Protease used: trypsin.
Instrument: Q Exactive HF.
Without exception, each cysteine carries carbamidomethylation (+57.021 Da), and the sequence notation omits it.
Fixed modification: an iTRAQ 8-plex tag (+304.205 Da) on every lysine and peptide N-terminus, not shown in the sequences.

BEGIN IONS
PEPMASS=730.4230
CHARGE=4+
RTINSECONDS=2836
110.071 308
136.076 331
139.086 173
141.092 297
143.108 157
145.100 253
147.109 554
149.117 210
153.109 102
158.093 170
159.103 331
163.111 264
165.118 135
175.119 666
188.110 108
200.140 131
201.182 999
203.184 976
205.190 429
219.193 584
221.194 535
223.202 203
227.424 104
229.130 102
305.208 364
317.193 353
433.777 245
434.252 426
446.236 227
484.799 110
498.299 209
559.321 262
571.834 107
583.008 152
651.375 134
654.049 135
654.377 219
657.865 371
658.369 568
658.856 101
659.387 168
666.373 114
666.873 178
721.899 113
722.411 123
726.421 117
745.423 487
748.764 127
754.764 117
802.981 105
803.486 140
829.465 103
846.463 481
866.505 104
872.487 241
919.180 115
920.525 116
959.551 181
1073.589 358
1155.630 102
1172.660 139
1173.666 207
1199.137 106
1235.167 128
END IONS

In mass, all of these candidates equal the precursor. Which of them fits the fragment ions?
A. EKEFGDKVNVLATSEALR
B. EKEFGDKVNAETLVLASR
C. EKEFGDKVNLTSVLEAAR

Candidate C.

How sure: 99%
Peak labels: y1 +R 175.12 | y3 +AA 317.19 | y3 2+ 159.10 | y4 +E 446.24 | y5 +L 559.32 | y7 +SV 745.42 | y8 +T 846.46 | y9 +L 959.55 | y10 +N 1073.59 | y11 +V 1172.66 | y12 2+ +K 802.98 | b1 +E 434.25 | b2 2+ +K 433.78 | b3 2+ +E 498.30 | b4 2+ +F 571.83 | b6 2+ +GD 657.87 | b7 3+ +K 583.01 | b9 3+ +VN 654.05 | y1-NH3 158.09 | y2-NH3 229.13 | y11-NH3 1155.63 | b6 2+ isotope 658.37 | y12 2+ isotope 803.49